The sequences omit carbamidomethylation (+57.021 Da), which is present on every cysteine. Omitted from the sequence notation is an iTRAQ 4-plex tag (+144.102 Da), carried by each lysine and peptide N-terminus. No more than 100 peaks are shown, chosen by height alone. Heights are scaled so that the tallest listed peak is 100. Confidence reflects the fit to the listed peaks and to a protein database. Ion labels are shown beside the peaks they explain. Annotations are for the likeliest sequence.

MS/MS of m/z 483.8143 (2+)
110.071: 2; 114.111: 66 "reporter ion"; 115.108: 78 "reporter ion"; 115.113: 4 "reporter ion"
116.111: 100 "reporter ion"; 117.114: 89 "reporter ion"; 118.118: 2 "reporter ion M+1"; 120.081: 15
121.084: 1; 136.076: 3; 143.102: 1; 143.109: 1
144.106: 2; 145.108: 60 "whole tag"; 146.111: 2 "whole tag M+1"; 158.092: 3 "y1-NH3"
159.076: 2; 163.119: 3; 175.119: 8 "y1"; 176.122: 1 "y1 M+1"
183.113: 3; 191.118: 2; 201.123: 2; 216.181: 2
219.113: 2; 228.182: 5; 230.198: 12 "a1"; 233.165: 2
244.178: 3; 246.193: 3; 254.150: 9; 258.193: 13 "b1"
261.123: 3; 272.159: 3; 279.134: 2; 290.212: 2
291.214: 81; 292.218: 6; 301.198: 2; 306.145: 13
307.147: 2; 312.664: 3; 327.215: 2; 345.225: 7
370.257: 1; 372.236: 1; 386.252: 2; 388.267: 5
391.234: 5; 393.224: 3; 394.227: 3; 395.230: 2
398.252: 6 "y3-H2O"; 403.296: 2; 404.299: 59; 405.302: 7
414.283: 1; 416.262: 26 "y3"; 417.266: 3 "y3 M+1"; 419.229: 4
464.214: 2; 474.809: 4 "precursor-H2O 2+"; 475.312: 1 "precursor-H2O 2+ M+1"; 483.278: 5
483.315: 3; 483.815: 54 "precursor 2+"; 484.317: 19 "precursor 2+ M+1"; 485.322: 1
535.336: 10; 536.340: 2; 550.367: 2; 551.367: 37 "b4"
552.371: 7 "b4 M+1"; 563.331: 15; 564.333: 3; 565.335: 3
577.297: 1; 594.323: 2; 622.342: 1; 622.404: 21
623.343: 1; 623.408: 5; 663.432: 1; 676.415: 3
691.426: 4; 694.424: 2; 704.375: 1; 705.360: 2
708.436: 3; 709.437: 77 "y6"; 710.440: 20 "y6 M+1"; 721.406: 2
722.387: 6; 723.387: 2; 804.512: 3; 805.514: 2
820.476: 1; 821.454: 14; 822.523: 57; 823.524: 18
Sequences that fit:
- LPVPLQR, long shot

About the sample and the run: Taxon: Mus musculus. Experimental condition: material: sperm; itraq mix: Cmtm4 knockout and wild type. The protein sample was treated with trypsin for digestion. Spectra were acquired on Q Exactive.